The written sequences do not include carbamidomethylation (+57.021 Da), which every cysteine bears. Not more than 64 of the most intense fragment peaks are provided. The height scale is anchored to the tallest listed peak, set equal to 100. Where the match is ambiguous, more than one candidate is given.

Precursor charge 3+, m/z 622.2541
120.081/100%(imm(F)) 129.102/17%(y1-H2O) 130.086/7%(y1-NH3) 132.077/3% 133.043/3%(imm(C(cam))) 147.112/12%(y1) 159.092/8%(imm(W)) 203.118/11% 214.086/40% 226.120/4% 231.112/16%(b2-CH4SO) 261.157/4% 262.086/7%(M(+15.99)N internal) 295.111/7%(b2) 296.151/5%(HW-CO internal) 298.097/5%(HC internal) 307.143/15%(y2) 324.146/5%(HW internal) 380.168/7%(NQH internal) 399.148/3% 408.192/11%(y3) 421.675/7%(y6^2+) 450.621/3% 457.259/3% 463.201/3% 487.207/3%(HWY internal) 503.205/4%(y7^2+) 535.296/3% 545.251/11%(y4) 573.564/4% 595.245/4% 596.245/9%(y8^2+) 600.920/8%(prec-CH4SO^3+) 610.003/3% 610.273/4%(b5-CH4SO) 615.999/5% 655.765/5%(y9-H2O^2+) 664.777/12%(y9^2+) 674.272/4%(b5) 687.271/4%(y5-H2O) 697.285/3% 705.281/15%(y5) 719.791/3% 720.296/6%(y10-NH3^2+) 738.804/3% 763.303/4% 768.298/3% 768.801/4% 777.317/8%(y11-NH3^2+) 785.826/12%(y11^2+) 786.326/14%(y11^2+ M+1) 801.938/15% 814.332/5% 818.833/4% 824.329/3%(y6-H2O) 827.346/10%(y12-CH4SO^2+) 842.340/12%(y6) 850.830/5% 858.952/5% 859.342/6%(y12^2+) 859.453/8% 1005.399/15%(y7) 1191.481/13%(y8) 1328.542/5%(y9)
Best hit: FM(+15.99)NQHWYHCHTCK
How sure: 0.99
Backbone bonds with an ion: 11 of 12 | Organism: Trichoplusia ni | Cleavage: one end was not made by the enzyme | Residues whose order the peaks leave open: N3-Q4

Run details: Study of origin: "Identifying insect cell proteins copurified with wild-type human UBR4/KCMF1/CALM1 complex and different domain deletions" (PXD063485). The biological source of the sample is Trichoplusia ni. Sample conditions: strain: High Five cells; material: purified recombinant human UBR4/KCMF1/CALM1 complex with copurified insect proteins; extract: HisTrap affinity and size-exclusion purification. Proteins were subjected to digestion with trypsin. Fragmentation: HCD; instrument: Orbitrap Exploris 480.